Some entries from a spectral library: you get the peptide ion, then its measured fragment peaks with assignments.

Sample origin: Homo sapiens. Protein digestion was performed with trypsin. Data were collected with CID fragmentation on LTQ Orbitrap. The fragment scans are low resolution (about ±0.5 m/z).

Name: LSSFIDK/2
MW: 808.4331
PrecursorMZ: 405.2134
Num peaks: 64
125.2 46
147.2 21 y1
155.1 52
173.1 129 a2
183.1 116 b2-H2O
201.2 208 b2
217.1 21
262.3 34
270.2 32 b3-H2O
274.3 32
282.3 18
290.3 29
292.3 19
296.3 460 y5-H2O++
310.2 21
315.5 20
322.3 19
332.7 30
338.7 209
339.4 26
342.4 35
352.6 32
353.6 28
367.2 22
369.3 36
370.2 25
371.7 27
373.1 36
374.5 20
375.5 165 y3
377.4 40
378.7 45
431.2 37
435.6 25
464.7 47
465.5 54
468.1 19
468.9 32
473.3 22
474.4 19
486.2 55
487.3 24
499.7 23
507.1 60
521.1 26
522.3 100 y4
532.5 29
533.6 22
542.8 27
548.4 22 b5
554.6 19
562.9 18
574.4 70
575.4 35
591.4 233 y5-H2O
609.4 999 y5
619.5 32
625.5 27
660.4 61
663.5 21 b6
678.5 56 y6-H2O
696.5 412 y6
706.4 189
707.0 29
Match probability: 0.99